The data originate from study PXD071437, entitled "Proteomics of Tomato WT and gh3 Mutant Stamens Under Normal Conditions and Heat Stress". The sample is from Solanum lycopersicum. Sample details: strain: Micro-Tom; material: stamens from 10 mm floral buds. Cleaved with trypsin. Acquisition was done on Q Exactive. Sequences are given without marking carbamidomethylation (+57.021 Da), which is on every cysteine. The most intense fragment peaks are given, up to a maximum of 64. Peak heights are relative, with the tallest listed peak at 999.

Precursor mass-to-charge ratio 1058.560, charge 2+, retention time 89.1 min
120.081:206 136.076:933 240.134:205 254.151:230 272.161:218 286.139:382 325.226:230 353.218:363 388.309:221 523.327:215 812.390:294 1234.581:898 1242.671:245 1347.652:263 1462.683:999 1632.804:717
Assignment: LGTVIGIDLGTTYSCVGVYK
P(correct): 90%
Other candidates: n/a
Mods: only the fixed ones; Molecular formula: C95H154N22O30S; Calculated mass: 2115.0922 Da; Cleavages seen: 6 of 19; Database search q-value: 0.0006; Precursor neutral mass: 2115.105 Da; Residues the ladder does not order: L1-T3, V4-I5, G6-I7, G10-Y13, S14-K20
Assigned peaks: 1462.683 (y13+), 136.076 (imm Y), 1234.581 (y11+), 1632.804 (y15+), 286.139 (internal-GID), 353.218 (b4-H2O+), 812.390 (y7+), 1347.652 (y12+), 254.151 (b3-H2O+), 272.161 (b3+), 523.327 (b6-H2O+)